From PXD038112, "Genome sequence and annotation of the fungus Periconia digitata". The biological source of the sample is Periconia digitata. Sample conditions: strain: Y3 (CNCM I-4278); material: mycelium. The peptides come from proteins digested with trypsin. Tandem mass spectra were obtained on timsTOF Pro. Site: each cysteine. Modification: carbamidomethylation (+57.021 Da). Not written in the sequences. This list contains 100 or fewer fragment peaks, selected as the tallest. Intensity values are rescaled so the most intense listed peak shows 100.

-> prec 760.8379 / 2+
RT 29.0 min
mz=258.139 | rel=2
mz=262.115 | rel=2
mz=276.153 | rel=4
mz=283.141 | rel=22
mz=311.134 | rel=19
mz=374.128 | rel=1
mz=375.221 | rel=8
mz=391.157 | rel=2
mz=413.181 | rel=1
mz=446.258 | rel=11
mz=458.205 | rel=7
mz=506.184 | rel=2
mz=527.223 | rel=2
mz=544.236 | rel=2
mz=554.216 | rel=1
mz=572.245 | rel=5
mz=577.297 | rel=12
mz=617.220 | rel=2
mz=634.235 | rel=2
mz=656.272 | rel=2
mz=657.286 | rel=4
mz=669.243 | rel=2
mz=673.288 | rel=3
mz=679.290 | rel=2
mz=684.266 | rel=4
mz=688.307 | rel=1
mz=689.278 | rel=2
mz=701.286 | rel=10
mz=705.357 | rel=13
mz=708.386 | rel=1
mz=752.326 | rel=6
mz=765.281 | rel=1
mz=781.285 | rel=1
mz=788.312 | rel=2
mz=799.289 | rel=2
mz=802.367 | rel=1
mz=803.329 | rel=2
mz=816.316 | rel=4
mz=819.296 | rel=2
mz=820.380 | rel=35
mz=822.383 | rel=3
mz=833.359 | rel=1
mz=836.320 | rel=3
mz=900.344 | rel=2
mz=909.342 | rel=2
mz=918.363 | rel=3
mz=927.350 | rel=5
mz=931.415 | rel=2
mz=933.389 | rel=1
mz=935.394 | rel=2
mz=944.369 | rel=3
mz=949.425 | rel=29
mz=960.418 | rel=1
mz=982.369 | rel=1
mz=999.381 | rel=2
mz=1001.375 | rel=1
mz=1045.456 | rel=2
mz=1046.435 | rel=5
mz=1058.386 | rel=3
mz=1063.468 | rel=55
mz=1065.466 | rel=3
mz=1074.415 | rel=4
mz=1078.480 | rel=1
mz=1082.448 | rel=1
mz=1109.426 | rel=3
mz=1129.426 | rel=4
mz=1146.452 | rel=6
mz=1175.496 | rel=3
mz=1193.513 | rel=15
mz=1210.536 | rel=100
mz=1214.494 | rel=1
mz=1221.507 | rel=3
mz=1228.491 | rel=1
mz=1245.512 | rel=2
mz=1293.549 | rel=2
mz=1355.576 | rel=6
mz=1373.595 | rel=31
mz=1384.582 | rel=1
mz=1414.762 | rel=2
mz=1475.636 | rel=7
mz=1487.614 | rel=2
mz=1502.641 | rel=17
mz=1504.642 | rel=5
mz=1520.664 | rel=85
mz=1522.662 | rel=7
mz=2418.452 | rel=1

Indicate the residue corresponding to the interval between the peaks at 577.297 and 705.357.
Observed 128.060, residue mass 128.059, matched to glutamine (Q).

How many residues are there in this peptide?
It has 12 residues.

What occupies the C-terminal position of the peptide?
The residue is lysine (K).

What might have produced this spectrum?
#1 FYFNEDQMAVEK, probability 99%

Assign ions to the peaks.
1210.536	y10+
1520.664	precursor+
1063.468	y9+
820.380	y7+
1373.595	y11+
949.425	y8+
283.141	a2+
311.134	b2+
1193.513	y10-NH3+
705.357	y6+
577.297	y5+
446.258	y4+
701.286	b5+
375.221	y3+
458.205	b3+
752.326	precursor-NH3++
1146.452	b9+
1355.576	y11-H2O+
1046.435	y9-NH3+
572.245	b4+
927.350	b7-NH3+
816.316	b6+
276.153	y2+
1129.426	b9-NH3+
684.266	b5-NH3+
944.369	b7+
1058.386	b8-NH3+
262.115	internal FN
799.289	b6-NH3+
391.157	internal FNE
931.415	y8-H2O+
1045.456	y9-H2O+
1245.512	b10+
506.184	internal FNED
258.139	y2-H2O+
802.367	y7-H2O+
1228.491	b10-NH3+

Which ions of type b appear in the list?
b2, b3, b4, b5, b6, b7, b9 and b10.

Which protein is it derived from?
Transaldolase (PDIGIT_LOCUS14027, A0A9W4UTG1), residues 288 to 299.

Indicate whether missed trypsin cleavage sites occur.
No, none.

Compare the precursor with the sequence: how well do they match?
The deviation from the calculated m/z of 760.8399 is -2.7 ppm.